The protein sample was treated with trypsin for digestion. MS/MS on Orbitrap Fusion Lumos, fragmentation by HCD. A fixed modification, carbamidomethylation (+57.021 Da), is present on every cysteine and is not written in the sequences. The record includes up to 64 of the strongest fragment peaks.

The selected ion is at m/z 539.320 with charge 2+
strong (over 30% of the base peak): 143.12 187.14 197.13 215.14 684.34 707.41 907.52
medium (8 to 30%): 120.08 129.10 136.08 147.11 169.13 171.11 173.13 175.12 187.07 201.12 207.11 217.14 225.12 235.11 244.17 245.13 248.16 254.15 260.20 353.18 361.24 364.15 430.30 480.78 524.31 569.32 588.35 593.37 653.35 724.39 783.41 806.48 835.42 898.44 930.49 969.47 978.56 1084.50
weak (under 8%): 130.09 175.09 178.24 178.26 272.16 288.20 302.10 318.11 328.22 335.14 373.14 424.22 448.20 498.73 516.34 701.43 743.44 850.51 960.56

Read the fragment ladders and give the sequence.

The neutral mass calculated from the precursor m/z 539.320 and charge 2+ is 1076.625 Da.

The y-ion series, read from the C-terminus, with a start of 19.018 (water plus a proton):
y1 147.11: +128.09 = K
y2 260.20: +113.09 = L/I
y4 430.30: +170.10 = a gap consistent with A + V, or G + L/I
y5 593.37: +163.07 = Y
y6 707.41: +114.04 = N
y7 806.48: +99.07 = V
y8 907.52: +101.04 = T
y9 978.56: +71.04 = A
From the last y ion up to MH+: 99.07 = V

Stepping through the b ions from the N-terminus, beginning from a proton (1.007):
b2 171.11: +170.10 = a gap consistent with A + V, or G + L/I
b3 272.16: +101.05 = T

Reading, N- to C-terminus: VATVNY<170.10>LK (unresolved stretches are given as masses). L = Leu or Ile.

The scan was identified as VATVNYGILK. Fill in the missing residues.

170.10 = GI (calculated 170.106)
The peptide's calculated mass is 1076.623 Da.

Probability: 0.99
Fragment assignments: 907.52 = y8+, 707.41 = y6+, 143.12 = a2+, 136.08 = imm Y, 978.56 = y9+, 806.48 = y7+, 171.11 = b2+, 147.11 = y1+, 593.37 = y5+, 244.17 = a3+, 129.10 = y1-H2O+, 480.78 = y9-H2O++, 254.15 = b3-H2O+, 260.20 = y2+, 430.30 = y4+, 130.09 = y1-NH3+, 272.16 = b3+, 335.14 = internal NYG
Likely interfering peptide: TILMADADVDGSHIR/3 at m/z 538.60, with 175.12 = y1+, 215.14 = b2+, 288.20 = y2+, 328.22 = b3+, 569.32 = y5+, 684.34 = y6+, 783.41 = y7+, 898.44 = y8+, 1084.50 = y10+